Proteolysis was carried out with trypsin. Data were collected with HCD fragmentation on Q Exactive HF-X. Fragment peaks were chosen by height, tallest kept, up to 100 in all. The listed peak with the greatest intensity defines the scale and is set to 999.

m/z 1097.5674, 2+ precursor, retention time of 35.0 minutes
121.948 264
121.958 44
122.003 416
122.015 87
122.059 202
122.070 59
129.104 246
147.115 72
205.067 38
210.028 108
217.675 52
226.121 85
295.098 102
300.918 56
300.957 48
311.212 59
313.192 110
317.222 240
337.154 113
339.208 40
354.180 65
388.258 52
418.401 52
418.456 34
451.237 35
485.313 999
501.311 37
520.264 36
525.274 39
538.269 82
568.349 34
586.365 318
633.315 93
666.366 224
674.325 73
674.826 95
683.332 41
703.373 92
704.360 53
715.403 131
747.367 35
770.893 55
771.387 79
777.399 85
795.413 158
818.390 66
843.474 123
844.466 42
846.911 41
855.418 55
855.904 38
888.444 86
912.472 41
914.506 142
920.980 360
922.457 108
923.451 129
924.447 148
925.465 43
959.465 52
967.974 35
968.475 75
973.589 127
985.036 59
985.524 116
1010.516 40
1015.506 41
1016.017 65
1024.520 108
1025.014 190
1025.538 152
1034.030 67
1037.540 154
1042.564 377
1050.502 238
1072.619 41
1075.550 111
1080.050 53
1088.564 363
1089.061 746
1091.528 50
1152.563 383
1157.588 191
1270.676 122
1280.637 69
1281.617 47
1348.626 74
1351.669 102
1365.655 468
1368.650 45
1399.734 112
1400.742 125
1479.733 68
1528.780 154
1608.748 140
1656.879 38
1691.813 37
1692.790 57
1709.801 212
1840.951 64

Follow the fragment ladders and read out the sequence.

The 2+ precursor at m/z 1097.5674 corresponds to a neutral mass of 2193.120 Da.

Start at 19.018 (water plus a proton) and follow the y series from the C-terminus:
y1 147.115: +128.097 = K
y3 317.222: +170.107 = maybe A + V, or G + L/I; order not shown
y4 388.258: +71.036 = A
y5 485.313: +97.055 = P
y6 586.365: +101.052 = T
y7 715.403: +129.038 = E
y8 843.474: +128.071 = Q
y9 914.506: +71.032 = A
y10 1042.564: +128.058 = Q
y11 1157.588: +115.024 = D
y12 1270.676: +113.088 = L/I
y13 1399.734: +129.058 = E
y14 1528.780: +129.046 = E
y15 1656.879: +128.099 = K
y17 1840.951: +184.072 = maybe P + S; order not shown
MH+ minus the last y ion: 353.18 = an unresolved gap

b-ion ladder, read starting at the N-terminus, from a single proton (1.007):
b 354.180: +353.173 = an unresolved gap
b 451.237: +97.057 = P
b 538.269: +87.032 = S
b 666.366: +128.097 = K
b 795.413: +129.047 = E
b 924.447: +129.034 = E
b 1037.540: +113.093 = L/I
b 1152.563: +115.023 = D
b 1280.637: +128.074 = Q
b 1351.669: +71.032 = A
b 1479.733: +128.064 = Q

Sequence with mass gaps: <353.173>PSKEELDQAQETPA<170.107>K. Any L could be I.

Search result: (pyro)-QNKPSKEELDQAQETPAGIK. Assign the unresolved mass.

353.173: (pyro)-QNK, 353.170 by calculation
170.107: GI, 170.106 by calculation
Whole peptide: calculated 2193.091 Da, measured 2193.120.

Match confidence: 0.99
Annotated peaks: 485.313: y5, 1089.061: parent-NH3++, 1152.563: b10, 1042.564: y10, 1088.564: parent-H2O++, 920.980: y17++, 586.365: y6, 129.104: y1-H2O, 317.222: y3, 666.366: b6, 1709.801: b15, 1157.588: y11, 1025.014: b19++ isotope, 795.413: b7, 1528.780: y14, 1037.540: b9, 1025.538: y10-NH3, 924.447: b8, 914.506: y9, 1608.748: b14, 715.403: y7, 1400.742: y13 isotope, 843.474: y8, 1270.676: y12, 337.154: b3-NH3, 1399.734: y13, 313.192: int(KPS), 1024.520: b19++, 1351.669: b12, 226.121: int(PAG), 777.399: b7-H2O, 538.269: b5, 968.475: b18++ isotope, 147.115: y1, 1280.637: b11, 1479.733: b13, 354.180: b3, 1016.017: b19-NH3++, 1840.951: y17, 985.036: y18++, 1692.790: b15-NH3, 855.418: b15++, 959.465: b18-NH3++, 388.258: y4, 1015.506: b19-H2O++, 912.472: y17-NH3++, 846.911: b15-NH3++, 339.208: int(PAGI), 1656.879: y15, 1691.813: b15-H2O, 520.264: b5-H2O, 967.974: b18++, 451.237: b4, 568.349: y6-H2O